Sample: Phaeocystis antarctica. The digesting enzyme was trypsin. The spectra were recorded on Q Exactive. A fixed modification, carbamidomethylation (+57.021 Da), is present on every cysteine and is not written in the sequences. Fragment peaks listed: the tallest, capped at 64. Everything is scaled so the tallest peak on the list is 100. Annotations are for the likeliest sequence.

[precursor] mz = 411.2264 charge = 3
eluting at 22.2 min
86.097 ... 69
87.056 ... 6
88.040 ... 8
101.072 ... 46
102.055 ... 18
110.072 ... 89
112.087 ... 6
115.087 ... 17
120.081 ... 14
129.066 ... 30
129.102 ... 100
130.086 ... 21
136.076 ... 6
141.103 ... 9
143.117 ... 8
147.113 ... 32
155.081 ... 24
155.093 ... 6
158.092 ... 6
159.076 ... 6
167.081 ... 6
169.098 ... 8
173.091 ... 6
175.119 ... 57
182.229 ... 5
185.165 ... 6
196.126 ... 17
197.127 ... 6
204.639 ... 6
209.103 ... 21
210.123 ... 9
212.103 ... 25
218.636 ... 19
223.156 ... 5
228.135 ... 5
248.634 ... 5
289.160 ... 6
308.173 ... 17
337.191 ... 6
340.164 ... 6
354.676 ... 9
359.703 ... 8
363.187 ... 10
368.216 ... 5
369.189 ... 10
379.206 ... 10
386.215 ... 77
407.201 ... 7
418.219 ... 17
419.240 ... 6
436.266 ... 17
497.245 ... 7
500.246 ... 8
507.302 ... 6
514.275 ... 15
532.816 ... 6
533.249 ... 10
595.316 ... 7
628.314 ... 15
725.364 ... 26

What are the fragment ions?
110.072 [H immonium]; 386.215 [y3]; 86.097 [L/I immonium]; 175.119 [y1]; 101.072 [Q immonium]; 725.364 [y6]; 212.103 [int. PN]; 209.103 [int. HA]; 218.636 [b4++]; 436.266 [b4]; 308.173 [int. GLH]; 514.275 [y4]; 628.314 [y5]; 363.187 [y6++]; 369.189 [y3-NH3]; 379.206 [int. GLHA]; 210.123 [b4-NH3++]; 354.676 [y6-NH3++]; 141.103 [b3-H2O++]; 169.098 [b2-NH3]; 359.703 [b7++]; 497.245 [y4-NH3]; 158.092 [y1-NH3]; 340.164 [int. PNQ]; 507.302 [b5]; 112.087 [R-NH3 immonium]; 87.056 [N immonium]; 289.160 [y2]; 419.240 [b4-NH3]

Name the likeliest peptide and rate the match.
* KGLHAPNQPNR - 99%